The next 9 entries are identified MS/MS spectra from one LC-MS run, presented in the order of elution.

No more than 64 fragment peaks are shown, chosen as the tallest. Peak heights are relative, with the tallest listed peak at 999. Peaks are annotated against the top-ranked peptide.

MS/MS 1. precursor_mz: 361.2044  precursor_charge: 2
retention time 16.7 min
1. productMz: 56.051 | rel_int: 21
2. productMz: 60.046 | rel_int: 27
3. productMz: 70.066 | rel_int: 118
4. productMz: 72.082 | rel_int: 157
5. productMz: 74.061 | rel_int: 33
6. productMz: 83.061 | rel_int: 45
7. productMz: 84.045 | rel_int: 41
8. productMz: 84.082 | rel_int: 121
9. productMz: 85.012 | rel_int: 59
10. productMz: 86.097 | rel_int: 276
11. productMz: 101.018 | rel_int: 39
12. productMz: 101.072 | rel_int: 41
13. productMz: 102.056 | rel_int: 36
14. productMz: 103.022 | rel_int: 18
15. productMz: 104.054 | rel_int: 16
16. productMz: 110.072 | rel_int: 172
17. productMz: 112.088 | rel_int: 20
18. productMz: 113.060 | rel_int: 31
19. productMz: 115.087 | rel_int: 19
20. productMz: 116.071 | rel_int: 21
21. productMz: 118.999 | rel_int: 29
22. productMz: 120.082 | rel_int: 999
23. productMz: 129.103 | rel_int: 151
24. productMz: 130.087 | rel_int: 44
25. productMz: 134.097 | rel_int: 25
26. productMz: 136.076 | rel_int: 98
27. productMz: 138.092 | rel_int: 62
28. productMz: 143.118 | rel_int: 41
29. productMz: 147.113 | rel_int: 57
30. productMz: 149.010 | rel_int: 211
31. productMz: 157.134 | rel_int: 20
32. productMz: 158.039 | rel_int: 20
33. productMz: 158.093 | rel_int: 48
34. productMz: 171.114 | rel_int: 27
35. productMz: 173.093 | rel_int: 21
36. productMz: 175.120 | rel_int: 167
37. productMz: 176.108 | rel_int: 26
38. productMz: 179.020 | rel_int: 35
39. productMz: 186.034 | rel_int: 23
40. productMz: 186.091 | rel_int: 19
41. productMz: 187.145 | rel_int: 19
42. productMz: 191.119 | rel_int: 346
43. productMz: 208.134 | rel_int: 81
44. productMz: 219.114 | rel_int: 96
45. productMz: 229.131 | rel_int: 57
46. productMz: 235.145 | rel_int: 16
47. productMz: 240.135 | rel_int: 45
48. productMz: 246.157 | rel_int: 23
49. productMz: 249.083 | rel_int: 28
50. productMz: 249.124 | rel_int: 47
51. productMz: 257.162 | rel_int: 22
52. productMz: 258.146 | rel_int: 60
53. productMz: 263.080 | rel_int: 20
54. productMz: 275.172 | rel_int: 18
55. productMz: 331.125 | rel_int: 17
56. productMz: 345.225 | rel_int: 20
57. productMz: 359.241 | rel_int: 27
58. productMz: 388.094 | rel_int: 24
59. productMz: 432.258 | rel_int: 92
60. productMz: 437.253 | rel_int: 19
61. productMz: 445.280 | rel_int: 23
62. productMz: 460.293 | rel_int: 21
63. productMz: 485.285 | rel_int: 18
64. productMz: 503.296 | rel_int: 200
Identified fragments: Imm-S at 60.046; Imm-V at 72.082; Imm-R-NH3 at 112.088; Imm-F at 120.082; int VA-CO at 143.118; y1-NH3 at 158.093; int VA at 171.114; y1 at 175.120; a2 at 191.119; b2 at 219.114; y2-NH3 at 229.131; int ASV-H2O at 240.135; y2 at 246.157; int ASV at 258.146; y3 at 345.225; y4 at 432.258; y5-H2O at 485.285; y5 at 503.296
Possible sequences:
1. AFASVAR | 98%

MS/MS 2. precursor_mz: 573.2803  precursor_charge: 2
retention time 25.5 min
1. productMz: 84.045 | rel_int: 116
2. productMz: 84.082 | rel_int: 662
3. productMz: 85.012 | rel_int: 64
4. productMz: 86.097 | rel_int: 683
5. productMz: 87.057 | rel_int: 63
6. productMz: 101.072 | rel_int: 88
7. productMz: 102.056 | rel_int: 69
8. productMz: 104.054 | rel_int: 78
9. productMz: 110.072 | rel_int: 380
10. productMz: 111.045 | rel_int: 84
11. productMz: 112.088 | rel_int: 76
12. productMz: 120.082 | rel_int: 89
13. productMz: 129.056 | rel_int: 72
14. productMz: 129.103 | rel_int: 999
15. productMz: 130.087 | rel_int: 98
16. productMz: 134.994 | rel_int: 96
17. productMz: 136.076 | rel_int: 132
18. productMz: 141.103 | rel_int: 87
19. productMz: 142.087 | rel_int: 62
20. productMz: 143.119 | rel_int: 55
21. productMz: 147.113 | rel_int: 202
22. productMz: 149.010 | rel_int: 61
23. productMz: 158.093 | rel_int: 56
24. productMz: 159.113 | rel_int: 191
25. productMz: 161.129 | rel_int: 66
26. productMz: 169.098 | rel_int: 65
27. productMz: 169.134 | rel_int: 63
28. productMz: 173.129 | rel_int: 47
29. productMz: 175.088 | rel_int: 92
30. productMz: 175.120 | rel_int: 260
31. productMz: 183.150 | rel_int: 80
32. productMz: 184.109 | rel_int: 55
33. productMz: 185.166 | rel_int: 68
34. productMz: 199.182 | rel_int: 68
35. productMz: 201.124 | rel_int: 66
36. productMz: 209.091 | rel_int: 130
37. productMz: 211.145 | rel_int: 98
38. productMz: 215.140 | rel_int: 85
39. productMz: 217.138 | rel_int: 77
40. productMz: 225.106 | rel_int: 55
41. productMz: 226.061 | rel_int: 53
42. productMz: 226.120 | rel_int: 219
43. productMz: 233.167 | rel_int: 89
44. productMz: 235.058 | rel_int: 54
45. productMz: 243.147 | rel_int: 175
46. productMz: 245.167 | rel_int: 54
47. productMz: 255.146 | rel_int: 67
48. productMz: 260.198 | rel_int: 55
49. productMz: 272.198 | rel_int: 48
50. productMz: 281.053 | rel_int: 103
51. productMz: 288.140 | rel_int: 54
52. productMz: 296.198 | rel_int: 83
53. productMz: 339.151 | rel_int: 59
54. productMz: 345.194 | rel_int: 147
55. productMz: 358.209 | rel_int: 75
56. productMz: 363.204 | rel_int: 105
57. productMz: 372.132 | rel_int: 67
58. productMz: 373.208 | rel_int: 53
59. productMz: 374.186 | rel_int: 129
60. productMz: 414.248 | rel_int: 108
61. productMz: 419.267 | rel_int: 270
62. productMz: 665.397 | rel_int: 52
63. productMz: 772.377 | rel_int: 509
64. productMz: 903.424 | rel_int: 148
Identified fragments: Imm-E-H2O at 84.045; Imm-K-NH3 at 84.082; a1 at 87.057; Imm-E at 102.056; Imm-M at 104.054; Imm-R-NH3 at 112.088; y1-NH3 at 158.093; y1 at 175.120; b2-NH3 at 226.120; b2 at 243.147; b3 at 374.186; y6 at 772.377; y7 at 903.424
Possible sequences:
1. NKMPAWNER | 90%

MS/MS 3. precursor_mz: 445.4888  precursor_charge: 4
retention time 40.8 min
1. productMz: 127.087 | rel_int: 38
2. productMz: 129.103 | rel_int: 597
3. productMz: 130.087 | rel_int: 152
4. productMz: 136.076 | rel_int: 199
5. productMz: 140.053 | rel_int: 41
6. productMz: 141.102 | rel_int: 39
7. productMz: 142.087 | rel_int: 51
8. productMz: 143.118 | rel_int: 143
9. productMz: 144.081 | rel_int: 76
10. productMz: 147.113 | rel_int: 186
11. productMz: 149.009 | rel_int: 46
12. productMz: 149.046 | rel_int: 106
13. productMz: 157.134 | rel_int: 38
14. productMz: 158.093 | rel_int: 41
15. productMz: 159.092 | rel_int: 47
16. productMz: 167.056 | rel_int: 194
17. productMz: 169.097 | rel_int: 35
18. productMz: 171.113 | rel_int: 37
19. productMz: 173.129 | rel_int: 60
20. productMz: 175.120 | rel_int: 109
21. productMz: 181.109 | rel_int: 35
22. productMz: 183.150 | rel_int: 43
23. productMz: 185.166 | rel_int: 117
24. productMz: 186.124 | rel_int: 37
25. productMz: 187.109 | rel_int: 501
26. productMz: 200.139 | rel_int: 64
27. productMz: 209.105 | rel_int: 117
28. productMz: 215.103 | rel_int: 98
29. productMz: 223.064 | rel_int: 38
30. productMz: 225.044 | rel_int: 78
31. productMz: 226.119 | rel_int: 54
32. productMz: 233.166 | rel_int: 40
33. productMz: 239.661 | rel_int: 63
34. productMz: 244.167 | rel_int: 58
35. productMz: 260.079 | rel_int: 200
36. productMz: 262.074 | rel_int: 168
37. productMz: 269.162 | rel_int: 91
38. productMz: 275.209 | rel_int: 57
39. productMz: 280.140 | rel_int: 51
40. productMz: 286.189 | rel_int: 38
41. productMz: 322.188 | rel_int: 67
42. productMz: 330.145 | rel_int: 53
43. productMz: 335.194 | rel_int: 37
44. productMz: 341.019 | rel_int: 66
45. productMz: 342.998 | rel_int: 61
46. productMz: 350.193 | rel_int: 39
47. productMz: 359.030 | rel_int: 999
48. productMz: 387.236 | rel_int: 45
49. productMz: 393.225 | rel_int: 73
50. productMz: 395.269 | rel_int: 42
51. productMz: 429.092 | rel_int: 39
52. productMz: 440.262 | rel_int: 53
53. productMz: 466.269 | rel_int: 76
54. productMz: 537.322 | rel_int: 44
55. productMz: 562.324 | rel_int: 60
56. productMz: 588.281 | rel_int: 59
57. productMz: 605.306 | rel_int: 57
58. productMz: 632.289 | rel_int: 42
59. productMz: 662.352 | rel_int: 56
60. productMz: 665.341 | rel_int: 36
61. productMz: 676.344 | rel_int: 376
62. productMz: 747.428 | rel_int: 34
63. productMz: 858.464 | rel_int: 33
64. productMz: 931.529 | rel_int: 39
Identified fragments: y1-H2O at 129.103; y1-NH3 at 130.087; y1 at 147.113; a2 at 157.134; b3 at 322.188; y3 at 335.194; y7++ at 350.193; b4 at 393.225; y6 at 562.324
Possible sequences:
1. IAHALQNAFNHGGISTK | 90%

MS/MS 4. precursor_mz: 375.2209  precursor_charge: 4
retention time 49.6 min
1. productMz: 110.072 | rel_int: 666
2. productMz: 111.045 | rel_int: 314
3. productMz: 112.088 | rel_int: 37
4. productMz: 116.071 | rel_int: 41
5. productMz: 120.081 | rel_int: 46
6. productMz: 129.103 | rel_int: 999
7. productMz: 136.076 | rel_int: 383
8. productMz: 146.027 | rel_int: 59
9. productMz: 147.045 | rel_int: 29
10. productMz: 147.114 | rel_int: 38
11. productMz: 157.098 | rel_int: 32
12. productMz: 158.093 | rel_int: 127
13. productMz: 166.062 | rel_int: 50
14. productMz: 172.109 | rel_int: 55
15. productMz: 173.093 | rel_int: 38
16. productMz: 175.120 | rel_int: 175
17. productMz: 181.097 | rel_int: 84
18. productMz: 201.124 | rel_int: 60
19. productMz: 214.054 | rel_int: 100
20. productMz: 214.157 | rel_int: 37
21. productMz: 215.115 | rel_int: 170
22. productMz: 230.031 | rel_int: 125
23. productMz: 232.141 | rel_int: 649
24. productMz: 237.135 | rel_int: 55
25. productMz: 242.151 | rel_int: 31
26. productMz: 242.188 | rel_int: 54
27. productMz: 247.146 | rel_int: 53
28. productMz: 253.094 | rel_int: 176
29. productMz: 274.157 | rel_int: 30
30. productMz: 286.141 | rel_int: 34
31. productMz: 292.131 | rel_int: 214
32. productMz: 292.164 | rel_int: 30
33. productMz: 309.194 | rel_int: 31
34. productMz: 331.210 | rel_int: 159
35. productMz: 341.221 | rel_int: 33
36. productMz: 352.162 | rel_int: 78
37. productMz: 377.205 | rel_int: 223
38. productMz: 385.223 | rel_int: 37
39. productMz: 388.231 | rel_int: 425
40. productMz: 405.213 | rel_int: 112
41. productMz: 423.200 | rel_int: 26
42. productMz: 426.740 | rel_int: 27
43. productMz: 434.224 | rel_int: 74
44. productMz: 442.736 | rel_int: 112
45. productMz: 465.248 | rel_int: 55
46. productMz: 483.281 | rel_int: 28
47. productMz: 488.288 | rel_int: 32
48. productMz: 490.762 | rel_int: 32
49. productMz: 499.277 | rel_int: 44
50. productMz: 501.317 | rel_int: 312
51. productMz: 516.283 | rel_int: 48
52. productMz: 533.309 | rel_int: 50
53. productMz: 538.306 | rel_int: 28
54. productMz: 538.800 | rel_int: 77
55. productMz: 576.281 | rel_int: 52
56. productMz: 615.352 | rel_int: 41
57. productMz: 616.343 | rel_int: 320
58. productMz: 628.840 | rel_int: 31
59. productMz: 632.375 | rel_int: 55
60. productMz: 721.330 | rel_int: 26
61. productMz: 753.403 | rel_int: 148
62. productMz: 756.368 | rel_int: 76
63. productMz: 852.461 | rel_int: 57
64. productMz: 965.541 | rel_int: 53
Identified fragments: Imm-H at 110.072; Imm-R-NH3 at 112.088; int GV-CO at 129.103; Imm-Y at 136.076; int GV at 157.098; y1-NH3 at 158.093; y1 at 175.120; int QL-CO at 214.157; y2-NH3 at 215.115; y2 at 232.141; int VH at 237.135; int QL at 242.151; b2 at 242.188; int HD at 253.094; y10++++ at 274.157; int DLG at 286.141; int YQ at 292.131; int KY at 292.164; y3 at 331.210; int QLV at 341.221; int VHD at 352.162; y7++ at 377.205; y4 at 388.231; int YQL at 405.213; int HDLG at 423.200; y8++ at 426.740; int LVHD at 465.248; y9++ at 483.281; b8-NH3++ at 490.762; b8++ at 499.277; y5 at 501.317; b4-NH3 at 516.283; b4 at 533.309; y10-H2O++ at 538.306; y10-NH3++ at 538.800; y6 at 616.343; y11++ at 628.840; y7 at 753.403
Possible sequences:
1. IKYQLVHDLGVGR | 99%

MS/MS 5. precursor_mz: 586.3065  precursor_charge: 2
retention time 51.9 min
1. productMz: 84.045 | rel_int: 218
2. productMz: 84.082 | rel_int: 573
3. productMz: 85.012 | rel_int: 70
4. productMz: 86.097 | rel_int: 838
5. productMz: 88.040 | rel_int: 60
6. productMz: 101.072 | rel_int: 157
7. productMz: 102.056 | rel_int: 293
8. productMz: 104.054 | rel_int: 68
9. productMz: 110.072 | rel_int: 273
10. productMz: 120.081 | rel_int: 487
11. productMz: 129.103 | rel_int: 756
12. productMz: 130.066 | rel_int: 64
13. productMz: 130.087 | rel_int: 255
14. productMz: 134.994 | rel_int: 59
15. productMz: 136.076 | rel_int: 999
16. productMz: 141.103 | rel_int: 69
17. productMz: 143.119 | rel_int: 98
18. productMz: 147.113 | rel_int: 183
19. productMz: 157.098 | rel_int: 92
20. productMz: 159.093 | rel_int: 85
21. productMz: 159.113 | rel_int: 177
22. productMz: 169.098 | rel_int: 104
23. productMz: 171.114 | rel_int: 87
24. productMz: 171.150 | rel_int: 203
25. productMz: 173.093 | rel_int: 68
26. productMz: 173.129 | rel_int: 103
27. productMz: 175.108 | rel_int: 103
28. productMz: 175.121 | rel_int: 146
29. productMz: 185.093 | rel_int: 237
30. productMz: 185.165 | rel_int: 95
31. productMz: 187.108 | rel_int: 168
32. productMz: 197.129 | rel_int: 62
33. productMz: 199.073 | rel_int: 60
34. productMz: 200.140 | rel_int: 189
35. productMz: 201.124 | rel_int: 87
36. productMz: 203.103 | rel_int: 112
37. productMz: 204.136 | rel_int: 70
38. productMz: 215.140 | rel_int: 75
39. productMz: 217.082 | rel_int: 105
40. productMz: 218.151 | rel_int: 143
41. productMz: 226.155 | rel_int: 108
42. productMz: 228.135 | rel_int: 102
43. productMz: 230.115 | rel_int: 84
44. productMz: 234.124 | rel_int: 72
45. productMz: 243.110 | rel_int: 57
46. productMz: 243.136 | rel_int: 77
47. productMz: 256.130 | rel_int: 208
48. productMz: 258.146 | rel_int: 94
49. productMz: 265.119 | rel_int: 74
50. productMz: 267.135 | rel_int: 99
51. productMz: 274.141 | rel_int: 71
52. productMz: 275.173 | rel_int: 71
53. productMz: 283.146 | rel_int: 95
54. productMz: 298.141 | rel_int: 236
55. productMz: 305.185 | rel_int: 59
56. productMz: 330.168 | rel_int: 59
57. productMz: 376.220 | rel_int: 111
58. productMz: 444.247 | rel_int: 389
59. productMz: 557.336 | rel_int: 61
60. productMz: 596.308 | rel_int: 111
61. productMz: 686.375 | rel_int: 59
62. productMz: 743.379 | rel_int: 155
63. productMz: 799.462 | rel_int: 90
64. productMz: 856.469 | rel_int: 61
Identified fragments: Imm-E-H2O at 84.045; Imm-K-NH3 at 84.082; Imm-L/I at 86.097; Imm-Q at 101.072; Imm-E at 102.056; Imm-F at 120.081; y1-H2O at 129.103; y1-NH3 at 130.087; Imm-Y at 136.076; y1 at 147.113; a2 at 159.113; b2-H2O at 169.098; b2 at 187.108; y2-NH3 at 258.146; y2 at 275.173; b3-H2O at 298.141; int SEL at 330.168; y3 at 376.220; y5 at 596.308; y6 at 743.379; y7 at 856.469
Possible sequences:
1. VSELFGYTQK | 99%

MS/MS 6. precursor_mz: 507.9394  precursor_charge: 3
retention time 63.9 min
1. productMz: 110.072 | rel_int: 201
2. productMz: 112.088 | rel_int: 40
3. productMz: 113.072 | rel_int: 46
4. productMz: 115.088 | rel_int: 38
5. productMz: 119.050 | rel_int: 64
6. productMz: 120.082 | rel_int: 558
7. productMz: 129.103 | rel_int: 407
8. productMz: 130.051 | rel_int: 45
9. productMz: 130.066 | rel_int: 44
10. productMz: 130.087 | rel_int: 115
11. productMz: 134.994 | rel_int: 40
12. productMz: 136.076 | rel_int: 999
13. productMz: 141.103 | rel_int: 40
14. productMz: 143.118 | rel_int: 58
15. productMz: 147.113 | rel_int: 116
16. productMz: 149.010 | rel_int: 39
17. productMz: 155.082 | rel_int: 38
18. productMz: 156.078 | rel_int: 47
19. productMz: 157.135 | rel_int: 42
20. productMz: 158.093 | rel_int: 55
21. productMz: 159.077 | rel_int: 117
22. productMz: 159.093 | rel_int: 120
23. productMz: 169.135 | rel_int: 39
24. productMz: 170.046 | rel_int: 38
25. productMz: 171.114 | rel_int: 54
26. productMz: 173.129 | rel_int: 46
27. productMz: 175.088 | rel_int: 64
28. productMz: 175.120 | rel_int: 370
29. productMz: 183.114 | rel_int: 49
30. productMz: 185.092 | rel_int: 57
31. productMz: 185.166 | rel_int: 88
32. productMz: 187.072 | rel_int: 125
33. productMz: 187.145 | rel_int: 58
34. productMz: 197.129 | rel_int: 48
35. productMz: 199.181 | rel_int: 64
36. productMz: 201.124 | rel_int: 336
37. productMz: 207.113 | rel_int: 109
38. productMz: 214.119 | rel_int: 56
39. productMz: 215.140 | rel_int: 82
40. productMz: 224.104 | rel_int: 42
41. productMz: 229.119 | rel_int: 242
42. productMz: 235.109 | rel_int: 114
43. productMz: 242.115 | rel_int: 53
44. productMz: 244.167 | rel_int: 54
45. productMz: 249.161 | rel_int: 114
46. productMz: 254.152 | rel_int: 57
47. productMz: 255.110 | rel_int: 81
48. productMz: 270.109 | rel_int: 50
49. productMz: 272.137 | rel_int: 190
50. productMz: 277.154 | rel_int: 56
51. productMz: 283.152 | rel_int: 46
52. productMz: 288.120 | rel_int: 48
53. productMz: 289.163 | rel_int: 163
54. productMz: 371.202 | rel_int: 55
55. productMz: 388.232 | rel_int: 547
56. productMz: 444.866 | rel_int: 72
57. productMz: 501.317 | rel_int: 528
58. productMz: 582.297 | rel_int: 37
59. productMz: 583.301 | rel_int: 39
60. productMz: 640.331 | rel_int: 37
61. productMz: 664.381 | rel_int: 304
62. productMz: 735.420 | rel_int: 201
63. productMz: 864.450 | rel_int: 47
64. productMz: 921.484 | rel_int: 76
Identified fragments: Imm-R-NH3 at 112.088; Imm-Y at 136.076; int LG-CO at 143.118; y1-NH3 at 158.093; int GT at 159.077; int LG at 171.114; y1 at 175.120; int GE at 187.072; a2 at 201.124; int AY-CO at 207.113; int VN at 214.119; b2 at 229.119; int AY at 235.109; int YL-CO at 249.161; int TGE-H2O at 270.109; y2-NH3 at 272.137; int YL at 277.154; int TGE at 288.120; y2 at 289.163; y3-NH3 at 371.202; y3 at 388.232; y4 at 501.317; y11-NH3++ at 582.297; b7-H2O at 640.331; y5 at 664.381; y6 at 735.420; y8 at 921.484
Possible sequences:
1. VELGTTGEAYLVNR | 99%

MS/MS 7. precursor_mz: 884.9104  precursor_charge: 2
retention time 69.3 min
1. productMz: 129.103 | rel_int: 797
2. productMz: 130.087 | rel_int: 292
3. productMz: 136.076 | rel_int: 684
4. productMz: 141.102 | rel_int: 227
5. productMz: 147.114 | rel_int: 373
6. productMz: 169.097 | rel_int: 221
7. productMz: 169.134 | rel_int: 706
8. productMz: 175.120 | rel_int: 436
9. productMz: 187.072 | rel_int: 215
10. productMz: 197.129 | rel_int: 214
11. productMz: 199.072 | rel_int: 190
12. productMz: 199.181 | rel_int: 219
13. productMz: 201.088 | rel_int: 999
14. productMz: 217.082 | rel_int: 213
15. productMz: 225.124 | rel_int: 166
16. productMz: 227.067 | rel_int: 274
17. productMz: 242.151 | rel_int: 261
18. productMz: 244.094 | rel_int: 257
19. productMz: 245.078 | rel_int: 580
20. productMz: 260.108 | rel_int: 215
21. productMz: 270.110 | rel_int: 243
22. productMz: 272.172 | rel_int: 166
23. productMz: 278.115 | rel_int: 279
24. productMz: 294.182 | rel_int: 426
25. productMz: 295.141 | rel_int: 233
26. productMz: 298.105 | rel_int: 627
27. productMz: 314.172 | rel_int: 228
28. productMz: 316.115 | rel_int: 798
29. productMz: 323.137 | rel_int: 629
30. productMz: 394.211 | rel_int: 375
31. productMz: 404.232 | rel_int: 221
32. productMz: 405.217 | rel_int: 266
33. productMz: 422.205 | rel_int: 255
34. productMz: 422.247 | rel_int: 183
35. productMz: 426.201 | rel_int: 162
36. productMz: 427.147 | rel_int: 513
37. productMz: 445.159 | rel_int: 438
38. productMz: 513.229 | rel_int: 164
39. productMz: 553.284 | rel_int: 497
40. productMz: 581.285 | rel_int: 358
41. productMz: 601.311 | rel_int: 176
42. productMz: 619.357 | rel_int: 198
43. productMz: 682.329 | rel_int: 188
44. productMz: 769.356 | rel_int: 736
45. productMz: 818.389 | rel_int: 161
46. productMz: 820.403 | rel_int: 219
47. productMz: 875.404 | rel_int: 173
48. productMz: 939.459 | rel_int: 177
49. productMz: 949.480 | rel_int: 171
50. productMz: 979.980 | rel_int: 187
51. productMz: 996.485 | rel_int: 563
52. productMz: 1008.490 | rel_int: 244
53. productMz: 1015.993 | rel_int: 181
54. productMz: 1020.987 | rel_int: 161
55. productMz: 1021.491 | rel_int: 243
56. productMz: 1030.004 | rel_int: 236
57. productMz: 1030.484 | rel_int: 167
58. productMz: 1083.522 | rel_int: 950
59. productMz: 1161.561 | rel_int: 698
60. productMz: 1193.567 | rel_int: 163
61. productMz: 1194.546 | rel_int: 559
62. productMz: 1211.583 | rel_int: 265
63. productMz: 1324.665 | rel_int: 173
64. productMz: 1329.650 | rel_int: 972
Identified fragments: y1-H2O at 129.103; y1-NH3 at 130.087; y1 at 147.114; int DA at 187.072; int AE at 201.088; a2 at 217.082; b2-H2O at 227.067; int LQ at 242.151; b2 at 245.078; int MQ at 260.108; y2 at 294.182; b3-H2O at 298.105; int AEL at 314.172; b3 at 316.115; y3-H2O at 404.232; y3-NH3 at 405.217; y3 at 422.247; b4-H2O at 427.147; b4 at 445.159; y4 at 553.284; y5 at 682.329; y6 at 769.356; y8 at 939.459; y9 at 996.485; y10 at 1083.522; y11-H2O at 1193.567; y11-NH3 at 1194.546; y11 at 1211.583; y12 at 1324.665
Possible sequences:
1. EDAELQSGGISEMQFK | 99%

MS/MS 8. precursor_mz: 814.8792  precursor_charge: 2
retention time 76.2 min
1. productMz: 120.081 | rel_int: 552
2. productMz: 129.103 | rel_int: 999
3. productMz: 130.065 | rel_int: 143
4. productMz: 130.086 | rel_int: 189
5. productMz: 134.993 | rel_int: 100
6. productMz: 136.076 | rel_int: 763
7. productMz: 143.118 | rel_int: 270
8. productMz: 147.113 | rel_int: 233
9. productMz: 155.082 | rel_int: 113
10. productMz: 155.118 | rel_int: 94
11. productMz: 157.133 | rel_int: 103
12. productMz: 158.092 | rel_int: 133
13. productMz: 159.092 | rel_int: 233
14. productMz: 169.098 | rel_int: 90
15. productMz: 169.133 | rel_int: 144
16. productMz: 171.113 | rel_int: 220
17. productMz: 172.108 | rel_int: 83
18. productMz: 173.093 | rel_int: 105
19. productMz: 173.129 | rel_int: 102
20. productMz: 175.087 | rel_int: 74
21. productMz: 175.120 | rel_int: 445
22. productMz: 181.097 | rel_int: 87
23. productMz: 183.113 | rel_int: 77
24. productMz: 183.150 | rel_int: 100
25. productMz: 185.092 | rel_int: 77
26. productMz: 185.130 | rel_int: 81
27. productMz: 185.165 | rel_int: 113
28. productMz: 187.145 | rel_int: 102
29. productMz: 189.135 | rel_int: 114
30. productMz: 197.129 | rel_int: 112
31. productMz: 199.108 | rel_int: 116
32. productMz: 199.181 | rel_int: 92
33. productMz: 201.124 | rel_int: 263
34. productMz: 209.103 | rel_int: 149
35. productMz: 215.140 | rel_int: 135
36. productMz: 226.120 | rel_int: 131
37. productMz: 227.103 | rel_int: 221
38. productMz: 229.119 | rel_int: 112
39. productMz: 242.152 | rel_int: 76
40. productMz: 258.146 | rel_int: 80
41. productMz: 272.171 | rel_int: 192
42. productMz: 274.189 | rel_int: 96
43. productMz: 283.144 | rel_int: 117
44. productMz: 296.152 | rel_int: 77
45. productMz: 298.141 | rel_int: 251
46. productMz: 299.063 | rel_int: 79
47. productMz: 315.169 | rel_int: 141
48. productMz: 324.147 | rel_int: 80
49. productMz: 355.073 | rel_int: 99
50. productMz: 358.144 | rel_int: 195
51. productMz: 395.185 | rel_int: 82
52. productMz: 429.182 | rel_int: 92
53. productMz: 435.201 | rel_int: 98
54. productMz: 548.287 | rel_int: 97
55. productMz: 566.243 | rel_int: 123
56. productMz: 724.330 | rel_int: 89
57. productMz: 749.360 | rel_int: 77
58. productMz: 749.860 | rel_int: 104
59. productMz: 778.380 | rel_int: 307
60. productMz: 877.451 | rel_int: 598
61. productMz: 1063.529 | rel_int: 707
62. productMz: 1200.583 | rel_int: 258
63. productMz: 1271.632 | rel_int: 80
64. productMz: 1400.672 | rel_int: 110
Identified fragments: y1-NH3 at 158.092; Imm-W at 159.092; y1 at 175.120; int PEA at 298.141; b3 at 358.144; int AHW at 395.185; b4 at 429.182; y3 at 435.201; b5 at 566.243; y12++ at 749.360; y12++ iso1 at 749.860; y7 at 877.451; y8 at 1063.529; y9 at 1200.583; y10 at 1271.632; y11 at 1400.672
Possible sequences:
1. MPEAHWLTEVMER | 90%

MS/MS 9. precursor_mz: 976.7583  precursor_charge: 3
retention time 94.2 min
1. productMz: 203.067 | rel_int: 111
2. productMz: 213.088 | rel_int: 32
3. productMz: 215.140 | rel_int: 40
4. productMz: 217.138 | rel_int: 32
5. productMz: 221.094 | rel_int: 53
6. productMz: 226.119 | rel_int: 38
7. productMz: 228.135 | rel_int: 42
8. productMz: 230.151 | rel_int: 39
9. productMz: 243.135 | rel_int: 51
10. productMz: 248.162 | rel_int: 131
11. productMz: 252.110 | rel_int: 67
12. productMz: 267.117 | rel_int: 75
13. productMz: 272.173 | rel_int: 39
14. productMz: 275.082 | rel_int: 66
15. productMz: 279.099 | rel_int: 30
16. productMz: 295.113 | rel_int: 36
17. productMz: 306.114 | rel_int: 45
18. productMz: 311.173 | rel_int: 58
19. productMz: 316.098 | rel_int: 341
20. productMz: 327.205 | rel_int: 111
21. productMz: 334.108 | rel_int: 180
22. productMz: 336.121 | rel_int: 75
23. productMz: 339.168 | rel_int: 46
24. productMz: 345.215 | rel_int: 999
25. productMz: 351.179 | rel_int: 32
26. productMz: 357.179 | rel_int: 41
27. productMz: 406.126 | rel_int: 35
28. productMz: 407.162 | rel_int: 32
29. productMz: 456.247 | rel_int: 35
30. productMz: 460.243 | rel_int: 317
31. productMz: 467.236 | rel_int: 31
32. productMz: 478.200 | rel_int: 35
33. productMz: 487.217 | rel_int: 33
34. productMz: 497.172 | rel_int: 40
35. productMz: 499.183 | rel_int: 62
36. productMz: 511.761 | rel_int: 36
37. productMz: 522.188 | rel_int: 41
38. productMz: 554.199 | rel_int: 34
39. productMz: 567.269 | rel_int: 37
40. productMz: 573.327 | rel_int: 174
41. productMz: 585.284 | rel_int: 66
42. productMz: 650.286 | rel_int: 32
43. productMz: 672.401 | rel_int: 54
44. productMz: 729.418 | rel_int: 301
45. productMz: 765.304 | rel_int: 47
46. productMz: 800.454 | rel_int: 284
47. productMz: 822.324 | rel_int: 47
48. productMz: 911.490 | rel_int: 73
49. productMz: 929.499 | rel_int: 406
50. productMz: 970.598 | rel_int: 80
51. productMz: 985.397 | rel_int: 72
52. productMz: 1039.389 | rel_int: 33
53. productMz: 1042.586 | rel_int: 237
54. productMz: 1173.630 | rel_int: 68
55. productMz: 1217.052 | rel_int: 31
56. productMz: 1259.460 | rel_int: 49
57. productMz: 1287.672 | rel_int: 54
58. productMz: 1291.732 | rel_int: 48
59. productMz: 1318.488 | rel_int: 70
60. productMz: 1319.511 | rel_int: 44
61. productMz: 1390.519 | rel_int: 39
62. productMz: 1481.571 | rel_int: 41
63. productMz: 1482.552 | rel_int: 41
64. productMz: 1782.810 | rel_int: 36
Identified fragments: b2 at 203.067; int DP at 213.088; int IE-CO at 215.140; int YG at 221.094; int AGV at 228.135; y2-H2O at 230.151; int IE at 243.135; y2 at 248.162; int MY-CO at 267.117; int C[Carbamidomethyl]N at 275.082; int YD at 279.099; int MY at 295.113; a3 at 306.114; b3-H2O at 316.098; y3-H2O at 327.205; b3 at 334.108; int GYD at 336.121; y3 at 345.215; int EAGV at 357.179; int C[Carbamidomethyl]NM at 406.126; y9-H2O++ at 456.247; y4 at 460.243; b4 at 497.172; int YGYD at 499.183; b5 at 554.199; y5 at 573.327; y6 at 672.401; y7 at 729.418; y8 at 800.454; y9-H2O at 911.490; y9 at 929.499; y10 at 1042.586; y11 at 1173.630; y12 at 1287.672; b12 at 1318.488; b13 at 1481.571; y16 at 1782.810
Possible sequences:
1. DSMYGYDADKGDYC[Carbamidomethyl]NMIEAGVIDPTK | 99%

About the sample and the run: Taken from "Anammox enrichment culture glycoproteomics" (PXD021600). Species listed for the study: Candidatus Kuenenia stuttgartensis and Candidatus Brocadia sapporoensis. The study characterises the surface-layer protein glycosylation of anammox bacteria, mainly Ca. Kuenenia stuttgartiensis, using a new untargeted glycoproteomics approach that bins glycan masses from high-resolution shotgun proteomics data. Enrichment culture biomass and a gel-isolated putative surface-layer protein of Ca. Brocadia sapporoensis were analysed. Protein digestion was performed with trypsin. Measured on Q Exactive (HCD).